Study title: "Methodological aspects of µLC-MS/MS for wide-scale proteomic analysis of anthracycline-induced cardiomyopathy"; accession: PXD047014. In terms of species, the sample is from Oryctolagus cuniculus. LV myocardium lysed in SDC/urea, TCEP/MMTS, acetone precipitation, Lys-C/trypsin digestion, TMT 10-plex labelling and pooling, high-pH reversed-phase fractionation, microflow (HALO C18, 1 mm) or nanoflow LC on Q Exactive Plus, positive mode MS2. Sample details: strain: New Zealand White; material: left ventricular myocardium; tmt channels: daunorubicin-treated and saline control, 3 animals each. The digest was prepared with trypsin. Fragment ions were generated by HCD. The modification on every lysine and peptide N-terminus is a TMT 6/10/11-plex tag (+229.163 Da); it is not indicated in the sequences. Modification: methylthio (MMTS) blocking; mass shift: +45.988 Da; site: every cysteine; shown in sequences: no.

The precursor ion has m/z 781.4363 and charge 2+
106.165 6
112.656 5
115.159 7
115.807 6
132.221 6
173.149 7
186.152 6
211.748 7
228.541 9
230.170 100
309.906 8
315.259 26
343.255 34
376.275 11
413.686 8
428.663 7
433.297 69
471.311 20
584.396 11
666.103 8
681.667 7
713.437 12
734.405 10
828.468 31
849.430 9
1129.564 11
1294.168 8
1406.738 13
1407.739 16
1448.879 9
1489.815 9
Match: IQLEDWDGK
How sure: high
Monoisotopic mass: 1560.8554 Da | Precursor error: +1.7 ppm | Source protein: Fibrinogen gamma chain (FGG, A0A5F9CEA5) | Residues: 274-282 | Taxon: Oryctolagus cuniculus
Fragment matches: cleaved tag = 230.170; y2 = 433.297; b1 = 343.255; b5 = 828.468; a1 = 315.259; b2 = 471.311; b4 = 713.437; b7 = 1129.564; y1 = 376.275; b3 = 584.396; y4 = 734.405; y5 = 849.430